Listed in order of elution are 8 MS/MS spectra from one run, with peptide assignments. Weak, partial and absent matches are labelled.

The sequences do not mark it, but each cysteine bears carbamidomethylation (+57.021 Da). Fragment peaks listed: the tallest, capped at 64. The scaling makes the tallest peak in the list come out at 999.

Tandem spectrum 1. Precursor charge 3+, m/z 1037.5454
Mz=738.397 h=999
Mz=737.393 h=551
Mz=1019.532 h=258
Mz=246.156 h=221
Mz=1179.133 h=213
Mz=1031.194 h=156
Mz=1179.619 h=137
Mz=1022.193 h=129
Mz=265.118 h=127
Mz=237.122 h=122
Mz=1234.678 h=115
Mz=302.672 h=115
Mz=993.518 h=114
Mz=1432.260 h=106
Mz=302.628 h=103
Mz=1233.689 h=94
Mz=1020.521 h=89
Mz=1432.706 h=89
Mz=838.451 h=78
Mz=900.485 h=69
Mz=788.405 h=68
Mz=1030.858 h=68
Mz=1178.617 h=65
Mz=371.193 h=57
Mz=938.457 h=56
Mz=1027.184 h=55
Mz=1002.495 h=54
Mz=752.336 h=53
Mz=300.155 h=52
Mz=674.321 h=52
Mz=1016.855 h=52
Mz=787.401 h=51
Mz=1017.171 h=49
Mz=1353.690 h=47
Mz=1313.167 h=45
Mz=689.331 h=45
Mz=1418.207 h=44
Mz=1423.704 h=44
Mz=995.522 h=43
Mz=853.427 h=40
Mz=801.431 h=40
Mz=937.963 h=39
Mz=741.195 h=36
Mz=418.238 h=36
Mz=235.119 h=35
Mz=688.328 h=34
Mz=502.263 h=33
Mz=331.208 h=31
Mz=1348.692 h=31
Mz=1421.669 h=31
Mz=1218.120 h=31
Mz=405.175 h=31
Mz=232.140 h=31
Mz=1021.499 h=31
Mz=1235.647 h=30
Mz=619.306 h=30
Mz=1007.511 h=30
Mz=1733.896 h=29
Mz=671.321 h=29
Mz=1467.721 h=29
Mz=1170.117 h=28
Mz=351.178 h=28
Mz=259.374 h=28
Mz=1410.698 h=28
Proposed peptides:
  TYMAERPVN[Deamidated]SASISPNRPHVLLGGGQEAR as its M+2 isotope - toss-up
  TYMAERPVNSASISPN[Deamidated]RPHVLLGGGQEAR as its M+2 isotope - long shot
  TYMAERPVNSASISPNRPHVLLGGGQEAR as its M+3 isotope - long shot
Deamidation and a 13C precursor both add about 1 Da.
Protein's organism: Echinococcus multilocularis
Peak assignments (first sequence):
y2 246.156
y7 674.321
y8 787.401
y9 900.485
y12 1233.689
y23^2+ 1179.133
b2 265.118
b6 752.336
b13 1421.669
b17^2+ 938.457
b22^2+ 1218.120
b28^2+ 1467.721
y23-18^2+ 1170.117
y25-17^2+ 1313.167
y26-17^2+ 1348.692
b27-17^2+ 1423.704
a2 237.122
precursor-18^3+ 1030.858
precursor-17^3+ 1031.194
y8 isotope 788.405

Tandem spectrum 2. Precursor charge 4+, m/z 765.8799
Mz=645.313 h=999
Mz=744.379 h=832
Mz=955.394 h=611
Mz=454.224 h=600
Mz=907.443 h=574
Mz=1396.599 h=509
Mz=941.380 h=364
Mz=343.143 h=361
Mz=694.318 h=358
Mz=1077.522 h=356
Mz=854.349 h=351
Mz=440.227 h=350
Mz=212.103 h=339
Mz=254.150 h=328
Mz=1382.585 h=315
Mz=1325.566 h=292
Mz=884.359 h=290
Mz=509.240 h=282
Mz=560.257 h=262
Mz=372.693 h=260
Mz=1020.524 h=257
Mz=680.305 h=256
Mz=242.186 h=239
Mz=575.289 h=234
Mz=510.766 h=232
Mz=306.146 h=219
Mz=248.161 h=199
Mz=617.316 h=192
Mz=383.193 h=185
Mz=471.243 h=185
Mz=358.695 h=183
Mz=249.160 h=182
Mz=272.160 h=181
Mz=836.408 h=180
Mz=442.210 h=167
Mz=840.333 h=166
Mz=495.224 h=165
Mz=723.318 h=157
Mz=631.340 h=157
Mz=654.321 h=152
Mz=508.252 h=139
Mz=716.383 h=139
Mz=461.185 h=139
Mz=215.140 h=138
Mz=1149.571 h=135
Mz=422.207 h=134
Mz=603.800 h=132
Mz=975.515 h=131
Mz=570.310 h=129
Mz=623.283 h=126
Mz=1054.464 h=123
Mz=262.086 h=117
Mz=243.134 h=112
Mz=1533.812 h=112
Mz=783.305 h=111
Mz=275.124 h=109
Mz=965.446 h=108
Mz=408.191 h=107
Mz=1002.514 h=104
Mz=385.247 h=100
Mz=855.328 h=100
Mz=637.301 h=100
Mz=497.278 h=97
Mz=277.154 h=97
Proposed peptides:
  ALADHHVYLEGTLLKPNM[Oxidation]VTCGQSCTK as its M+1 isotope - likely
  ALADHHVYLEGTLLKPN[Deamidated]M[Oxidation]VTCGQSCTK - long shot
Deamidation and a 13C precursor both add about 1 Da.
Peak assignments (first sequence):
y2 248.161
y3 408.191
y4 495.224
y5 623.283
y6 680.305
y7 840.333
y8 941.380
b5 508.252
b6 645.313
b7 744.379
b7^2+ 372.693
b8 907.443
b8^2+ 454.224
b9 1020.524
b9^2+ 510.766
b10 1149.571
b10^2+ 575.289
b11^2+ 603.800
b12^2+ 654.321
b14 1533.812
b9-18 1002.514
a6 617.316
a7 716.383
int PN 212.103
int TL 215.140
int LK 242.186
int LE 243.134
int YL-28 249.160
int GTL-18 254.150
int NM[Oxidation] 262.086
int GTL 272.160
int HH 275.124
int YL 277.154
int GTLL 385.247

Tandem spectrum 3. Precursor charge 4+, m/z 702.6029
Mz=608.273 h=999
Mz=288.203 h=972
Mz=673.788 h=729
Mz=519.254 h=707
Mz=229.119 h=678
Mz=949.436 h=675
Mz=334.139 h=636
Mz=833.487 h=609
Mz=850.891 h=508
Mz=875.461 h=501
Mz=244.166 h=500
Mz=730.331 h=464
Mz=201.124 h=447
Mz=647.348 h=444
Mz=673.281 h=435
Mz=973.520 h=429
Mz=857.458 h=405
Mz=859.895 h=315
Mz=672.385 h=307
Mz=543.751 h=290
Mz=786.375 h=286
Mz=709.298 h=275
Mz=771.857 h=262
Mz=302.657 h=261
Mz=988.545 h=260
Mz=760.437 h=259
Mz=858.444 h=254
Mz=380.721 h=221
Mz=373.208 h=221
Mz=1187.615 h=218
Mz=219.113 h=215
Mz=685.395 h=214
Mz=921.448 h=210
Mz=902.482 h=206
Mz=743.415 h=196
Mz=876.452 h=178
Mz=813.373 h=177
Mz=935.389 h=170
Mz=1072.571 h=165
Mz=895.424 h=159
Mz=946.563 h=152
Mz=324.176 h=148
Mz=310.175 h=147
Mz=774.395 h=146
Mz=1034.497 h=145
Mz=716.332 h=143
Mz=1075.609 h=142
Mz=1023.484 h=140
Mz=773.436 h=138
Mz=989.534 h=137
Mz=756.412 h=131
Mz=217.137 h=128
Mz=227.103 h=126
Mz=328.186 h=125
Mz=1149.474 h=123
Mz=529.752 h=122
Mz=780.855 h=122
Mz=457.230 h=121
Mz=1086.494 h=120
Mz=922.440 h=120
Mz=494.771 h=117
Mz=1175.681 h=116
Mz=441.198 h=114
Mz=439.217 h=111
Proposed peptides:
  TREGNDLYHEMITTGVIDLKGNNSK as its M+2 isotope - near certain
Modifications: none | Molecular formula: C118H193N35O42S | Intensity explained: 57% | Protein's organism: Echinococcus multilocularis
Peak assignments:
y5 519.254
y6 647.348
y6^2+ 324.176
y7 760.437
y7^2+ 380.721
y8 875.461
y9 988.545
y9^2+ 494.771
b6 673.281
b7 786.375
b8 949.436
b9 1086.494
b9^2+ 543.751
b10^2+ 608.273
b11^2+ 673.788
b12^2+ 730.331
b13^2+ 780.855
b15^2+ 859.895
b18^2+ 1023.484
y7-17 743.415
y8-18 857.458
y8-17 858.444
b13-18^2+ 771.857
b15-18^2+ 850.891
a8 921.448
int DL-28 201.124
int DL 229.119
int VID 328.186
int ITTG 373.208

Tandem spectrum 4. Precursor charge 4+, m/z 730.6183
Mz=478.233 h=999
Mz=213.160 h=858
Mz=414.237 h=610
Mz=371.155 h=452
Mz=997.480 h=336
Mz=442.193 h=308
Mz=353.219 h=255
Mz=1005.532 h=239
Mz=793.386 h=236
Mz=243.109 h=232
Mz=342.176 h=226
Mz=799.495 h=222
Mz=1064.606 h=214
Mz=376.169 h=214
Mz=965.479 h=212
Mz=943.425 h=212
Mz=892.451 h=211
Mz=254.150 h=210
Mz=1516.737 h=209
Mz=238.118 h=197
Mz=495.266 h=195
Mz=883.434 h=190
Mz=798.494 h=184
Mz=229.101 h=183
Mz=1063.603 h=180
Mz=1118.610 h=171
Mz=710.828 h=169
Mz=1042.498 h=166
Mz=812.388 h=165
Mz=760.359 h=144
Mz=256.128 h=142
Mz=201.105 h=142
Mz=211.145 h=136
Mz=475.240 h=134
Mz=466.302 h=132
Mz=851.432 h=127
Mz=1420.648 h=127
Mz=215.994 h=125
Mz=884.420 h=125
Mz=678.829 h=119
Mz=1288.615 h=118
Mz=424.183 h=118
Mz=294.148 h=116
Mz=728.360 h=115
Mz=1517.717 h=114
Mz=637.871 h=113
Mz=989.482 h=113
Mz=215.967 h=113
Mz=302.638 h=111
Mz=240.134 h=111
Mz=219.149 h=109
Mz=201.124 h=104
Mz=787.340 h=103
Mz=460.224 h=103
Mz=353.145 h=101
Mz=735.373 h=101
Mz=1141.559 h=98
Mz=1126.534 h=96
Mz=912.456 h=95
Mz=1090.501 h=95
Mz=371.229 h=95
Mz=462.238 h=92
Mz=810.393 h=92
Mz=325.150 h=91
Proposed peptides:
  VIISAPSADAPMFVVGVNHEKYDPSM[Oxidation]K as its M+1 isotope - very likely
Modifications: oxidation on M26 | Molecular formula: C130H204N32O40S2 | Intensity explained: 50% | Protein's organism: Echinococcus multilocularis
Peak assignments:
y2 294.148
y4 478.233
y7 884.420
y12 1420.648
y12^2+ 710.828
y13^2+ 760.359
y15^2+ 883.434
y17^2+ 997.480
y19^2+ 1090.501
y22^3+ 812.388
b2 213.160
y4-64 414.237
y4-18 460.224
y12-64^2+ 678.829
y15-64^2+ 851.432
y17-64^2+ 965.479
b5-18 466.302
int SAP-18 238.118
int SAP 256.128
int PSAD 371.155
int PMF 376.169
int PSADA 442.193
int PMFV 475.240

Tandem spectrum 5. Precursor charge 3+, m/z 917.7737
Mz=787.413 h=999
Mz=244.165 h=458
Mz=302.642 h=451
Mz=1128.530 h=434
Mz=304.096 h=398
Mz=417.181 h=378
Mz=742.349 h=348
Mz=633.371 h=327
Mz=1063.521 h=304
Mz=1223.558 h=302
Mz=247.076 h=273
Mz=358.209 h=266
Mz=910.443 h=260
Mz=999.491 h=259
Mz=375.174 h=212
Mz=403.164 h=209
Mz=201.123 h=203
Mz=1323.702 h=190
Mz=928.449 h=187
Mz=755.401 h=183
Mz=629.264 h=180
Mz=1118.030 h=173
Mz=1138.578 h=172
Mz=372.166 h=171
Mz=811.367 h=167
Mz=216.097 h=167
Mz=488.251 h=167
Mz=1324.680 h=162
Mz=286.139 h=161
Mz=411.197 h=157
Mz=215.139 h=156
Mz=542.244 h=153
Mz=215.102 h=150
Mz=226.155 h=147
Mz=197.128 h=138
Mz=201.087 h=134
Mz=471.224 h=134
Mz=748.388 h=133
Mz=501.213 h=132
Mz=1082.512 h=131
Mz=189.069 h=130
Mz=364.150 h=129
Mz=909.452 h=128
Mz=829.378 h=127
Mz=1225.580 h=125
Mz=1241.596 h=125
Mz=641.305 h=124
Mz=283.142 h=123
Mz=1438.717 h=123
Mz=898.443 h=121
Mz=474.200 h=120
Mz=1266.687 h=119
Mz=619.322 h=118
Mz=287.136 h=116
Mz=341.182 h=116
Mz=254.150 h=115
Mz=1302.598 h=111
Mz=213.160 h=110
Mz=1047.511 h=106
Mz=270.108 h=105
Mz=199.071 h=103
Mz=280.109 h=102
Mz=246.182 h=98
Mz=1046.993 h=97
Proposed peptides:
  IGMDVAASEFYQDGKYNLDFKNPK as its M+1 isotope - very likely
Modifications: none | Molecular formula: C124H184N30O39S | Intensity explained: 31% | Protein's organism: Echinococcus multilocularis
Peak assignments:
y2 244.165
y3 358.209
y5 633.371
y6 748.388
y9 1138.578
y10 1266.687
y11 1323.702
y12 1438.717
y17^2+ 1046.993
y18^2+ 1082.512
y19^2+ 1118.030
b4 417.181
b23^2+ 1302.598
y2-18 226.155
y3-17 341.182
int DVA 286.139
int GMD 304.096
int SEF 364.150
int GMDV 403.164
Probably mixed in: AYHEQLSVAEITNACFEPANQMVK (3+), giving y2 246.182, b3 372.166, y5 619.322, b5 629.264, b6 742.349, y7 787.413, b7 829.378, b8 928.449, y9 1063.521, b10 1128.530

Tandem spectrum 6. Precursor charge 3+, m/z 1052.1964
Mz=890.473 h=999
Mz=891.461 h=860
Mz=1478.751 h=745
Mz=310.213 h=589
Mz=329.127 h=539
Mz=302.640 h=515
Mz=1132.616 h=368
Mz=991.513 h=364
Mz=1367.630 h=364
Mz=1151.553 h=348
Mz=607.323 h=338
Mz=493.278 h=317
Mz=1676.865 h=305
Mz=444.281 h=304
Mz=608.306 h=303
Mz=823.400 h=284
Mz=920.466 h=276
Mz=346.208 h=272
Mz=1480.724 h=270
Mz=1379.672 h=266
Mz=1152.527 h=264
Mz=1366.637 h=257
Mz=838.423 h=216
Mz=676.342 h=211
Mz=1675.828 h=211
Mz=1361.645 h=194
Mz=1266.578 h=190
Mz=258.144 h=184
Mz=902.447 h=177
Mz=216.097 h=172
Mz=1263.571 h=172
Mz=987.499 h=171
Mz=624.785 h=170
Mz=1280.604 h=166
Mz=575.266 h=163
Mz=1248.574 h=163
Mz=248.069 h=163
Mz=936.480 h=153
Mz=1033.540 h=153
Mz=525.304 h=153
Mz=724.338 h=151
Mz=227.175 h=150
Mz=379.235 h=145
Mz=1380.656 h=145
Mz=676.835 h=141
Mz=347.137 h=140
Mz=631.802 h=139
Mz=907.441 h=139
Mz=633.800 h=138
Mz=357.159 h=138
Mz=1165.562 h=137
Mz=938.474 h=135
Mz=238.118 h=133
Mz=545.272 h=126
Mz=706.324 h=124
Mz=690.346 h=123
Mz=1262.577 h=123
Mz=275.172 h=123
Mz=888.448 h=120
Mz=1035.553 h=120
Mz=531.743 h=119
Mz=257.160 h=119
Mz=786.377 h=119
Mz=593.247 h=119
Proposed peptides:
  VSCPVIGGHSGNTIVPVLSQ[Deamidated]CTPSVNFAQK - likely
  VSCPVIGGHSGNTIVPVLSQCTPSVN[Deamidated]FAQK - long shot
The doubt is over which residue is modified.
Peak assignments (first sequence):
y2 275.172
y3 346.208
y4 493.278
y5 607.323
y8 890.473
y9 991.513
y10 1151.553
y11 1280.604
y12 1367.630
y13 1480.724
y15 1676.865
y16^2+ 888.448
b3 347.137
b9 907.441
b12 1165.562
b13 1266.578
b13^2+ 633.800
b14 1379.672
b14^2+ 690.346
b15 1478.751
y2-18 257.160
y2-17 258.144
y11-18 1262.577
y11-17 1263.571
y11-18^2+ 631.802
y17-17^2+ 936.480
b3-18 329.127
b13-18 1248.574
b13-18^2+ 624.785
b14-18 1361.645
int NT 216.097
int SC 248.069
int PVI 310.213
int CPV 357.159
int PSVNF 545.272

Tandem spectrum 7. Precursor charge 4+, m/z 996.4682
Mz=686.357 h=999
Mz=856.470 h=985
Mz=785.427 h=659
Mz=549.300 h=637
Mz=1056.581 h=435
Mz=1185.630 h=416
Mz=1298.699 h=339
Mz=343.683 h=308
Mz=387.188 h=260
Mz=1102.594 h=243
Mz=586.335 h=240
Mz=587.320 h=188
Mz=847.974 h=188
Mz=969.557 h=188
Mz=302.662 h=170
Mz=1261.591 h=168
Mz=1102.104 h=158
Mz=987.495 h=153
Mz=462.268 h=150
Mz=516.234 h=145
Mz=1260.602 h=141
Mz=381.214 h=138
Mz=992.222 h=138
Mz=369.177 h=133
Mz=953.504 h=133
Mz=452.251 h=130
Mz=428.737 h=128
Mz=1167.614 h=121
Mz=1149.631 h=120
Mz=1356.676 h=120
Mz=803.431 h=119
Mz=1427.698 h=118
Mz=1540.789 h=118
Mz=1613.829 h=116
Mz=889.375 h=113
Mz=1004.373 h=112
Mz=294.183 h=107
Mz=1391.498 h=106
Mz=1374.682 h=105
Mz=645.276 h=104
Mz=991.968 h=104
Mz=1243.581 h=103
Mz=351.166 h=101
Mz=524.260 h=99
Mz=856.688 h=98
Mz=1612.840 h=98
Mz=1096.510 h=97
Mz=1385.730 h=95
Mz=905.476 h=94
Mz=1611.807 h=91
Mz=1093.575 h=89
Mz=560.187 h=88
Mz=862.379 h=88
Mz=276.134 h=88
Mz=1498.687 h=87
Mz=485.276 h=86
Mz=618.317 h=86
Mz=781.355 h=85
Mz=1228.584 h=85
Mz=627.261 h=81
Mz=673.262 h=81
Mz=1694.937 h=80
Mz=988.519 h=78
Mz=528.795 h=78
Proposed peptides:
  EKEEEEDDEEEKEMPLSHGVTNVLESIAVHSSSIR as its M+1 isotope - very likely
Modifications: none | Molecular formula: C165H265N45O67S | Intensity explained: 66% | Protein's organism: Echinococcus multilocularis
Peak assignments:
y4 462.268
y5 549.300
y6 686.357
y6^2+ 343.683
y7 785.427
y8 856.470
y8^2+ 428.737
y9 969.557
y9^2+ 485.276
y10 1056.581
y10^2+ 528.795
y11 1185.630
y12 1298.699
y15 1612.840
y18^2+ 953.504
y21^2+ 1102.104
y22^2+ 1167.614
b3 387.188
b4 516.234
b5 645.276
b8 1004.373
b11 1391.498
b22^3+ 862.379
y16-17 1694.937
y16-17^2+ 847.974
y19-17^2+ 988.519
y21-17^2+ 1093.575
b3-18 369.177
b5-18 627.261
precursor-17^4+ 991.968
precursor-17^4+ isotope 992.222

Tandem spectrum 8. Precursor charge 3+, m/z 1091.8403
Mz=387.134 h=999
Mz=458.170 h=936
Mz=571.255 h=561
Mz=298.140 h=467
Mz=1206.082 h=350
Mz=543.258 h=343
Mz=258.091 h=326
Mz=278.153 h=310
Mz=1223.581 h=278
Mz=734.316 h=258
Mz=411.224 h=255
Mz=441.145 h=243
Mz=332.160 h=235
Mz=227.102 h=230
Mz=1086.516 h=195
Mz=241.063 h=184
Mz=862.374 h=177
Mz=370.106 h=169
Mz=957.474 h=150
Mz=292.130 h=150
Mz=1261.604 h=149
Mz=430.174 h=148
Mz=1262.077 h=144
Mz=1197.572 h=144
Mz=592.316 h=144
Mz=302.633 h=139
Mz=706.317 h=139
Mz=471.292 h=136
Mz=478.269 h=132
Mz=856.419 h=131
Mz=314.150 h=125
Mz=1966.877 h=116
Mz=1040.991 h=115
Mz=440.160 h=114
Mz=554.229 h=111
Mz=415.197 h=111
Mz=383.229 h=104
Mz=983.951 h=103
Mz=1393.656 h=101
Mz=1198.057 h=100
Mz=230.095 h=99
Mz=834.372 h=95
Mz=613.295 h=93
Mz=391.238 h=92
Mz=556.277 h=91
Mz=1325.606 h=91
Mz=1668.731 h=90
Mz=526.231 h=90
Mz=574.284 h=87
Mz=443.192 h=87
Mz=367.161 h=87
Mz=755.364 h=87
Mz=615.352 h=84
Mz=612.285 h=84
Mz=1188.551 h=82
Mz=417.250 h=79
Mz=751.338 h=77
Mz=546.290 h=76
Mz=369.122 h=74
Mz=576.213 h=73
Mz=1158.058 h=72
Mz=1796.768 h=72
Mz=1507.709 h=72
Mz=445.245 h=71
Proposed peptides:
  CPEALYQPSFLGLECNGIHETTYNSIMK as its M+1 isotope - near certain
Modifications: only the fixed ones | Molecular formula: C143H218N36O46S3 | Intensity explained: 77%
Peak assignments:
y2 278.153
y3 391.238
y4 478.269
y5 592.316
y6 755.364
y7 856.419
y8 957.474
y9 1086.516
y10 1223.581
y10^2+ 612.285
y12 1393.656
y13 1507.709
y14^2+ 834.372
y15 1796.768
y17 1966.877
y17^2+ 983.951
y21^2+ 1206.082
b2 258.091
b3 387.134
b4 458.170
b5 571.255
b6 734.316
b7 862.374
y21-17^2+ 1197.572
y22-17^2+ 1261.604
b3-18 369.122
b4-18 440.160
a2 230.095
a4 430.174
a5 543.258
a6 706.317
int PE 227.102
int YQ 292.130
int PEA 298.140
int PSF-18 314.150
int PSF 332.160
int PEAL 411.224
int PSFL 445.245
int PEALY 574.284
int PSFLGL 615.352

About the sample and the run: This sample is of Echinococcus multilocularis origin. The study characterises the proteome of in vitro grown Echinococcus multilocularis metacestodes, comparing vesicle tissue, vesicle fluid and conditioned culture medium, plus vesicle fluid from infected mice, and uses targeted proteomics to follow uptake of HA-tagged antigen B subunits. Conditions of this sample: material: metacestode vesicle tissue; method: nanoLC C18, Q Exactive, data-dependent label-free. Peptides were generated by digestion with trypsin. Fragmentation used: HCD.